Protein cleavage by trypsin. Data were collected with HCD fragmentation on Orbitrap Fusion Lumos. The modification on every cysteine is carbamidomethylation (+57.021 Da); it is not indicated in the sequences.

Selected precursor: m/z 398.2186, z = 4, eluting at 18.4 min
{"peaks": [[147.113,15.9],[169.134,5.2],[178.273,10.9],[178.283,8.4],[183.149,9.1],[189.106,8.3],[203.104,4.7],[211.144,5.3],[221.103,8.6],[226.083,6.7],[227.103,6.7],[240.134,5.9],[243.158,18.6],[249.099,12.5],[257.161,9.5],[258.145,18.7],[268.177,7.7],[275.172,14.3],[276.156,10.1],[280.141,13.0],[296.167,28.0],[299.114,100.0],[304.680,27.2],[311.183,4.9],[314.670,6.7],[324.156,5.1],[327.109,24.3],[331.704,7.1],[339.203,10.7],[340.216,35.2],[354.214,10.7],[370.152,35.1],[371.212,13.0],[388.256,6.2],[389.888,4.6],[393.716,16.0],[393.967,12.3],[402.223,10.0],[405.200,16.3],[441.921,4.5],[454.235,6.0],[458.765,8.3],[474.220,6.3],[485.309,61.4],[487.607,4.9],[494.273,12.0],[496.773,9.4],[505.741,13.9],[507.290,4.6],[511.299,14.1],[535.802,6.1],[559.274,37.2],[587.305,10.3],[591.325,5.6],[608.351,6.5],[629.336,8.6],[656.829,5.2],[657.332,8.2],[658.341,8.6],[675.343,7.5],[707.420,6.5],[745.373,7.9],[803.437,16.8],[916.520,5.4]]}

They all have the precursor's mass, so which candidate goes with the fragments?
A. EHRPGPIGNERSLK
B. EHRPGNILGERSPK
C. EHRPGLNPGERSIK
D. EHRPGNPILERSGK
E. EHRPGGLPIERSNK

Answer: A
Count the b and y ions that match: 10 for A, 6 for B, 6 for C, 6 for D and 6 for E.

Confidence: 99%
Peak assignments: 147.113 (y1), 203.104 (b3-18^2+), 249.099 (b2-18), 280.141 (b5-18^2+), 311.183 (int RPG), 389.888 (y11^3+), 393.716 (precursor-18^4+), 393.967 (precursor-18^4+ iso1), 402.223 (y7^2+), 405.200 (b3-18), 441.921 (y12^3+), 458.765 (y8^2+), 487.607 (y13^3+), 507.290 (y9^2+), 535.802 (y10^2+), 559.274 (b5-18), 656.829 (b12-18^2+), 657.332 (b12-18^2+ iso1), 803.437 (y7), 916.520 (y8)
Probably mixed in: KRPEPVPIQK/3 at m/z 397.91, with 275.172 (y2), 388.256 (y3), 485.309 (y4), 511.299 (b4), 608.351 (b5), 707.420 (b6)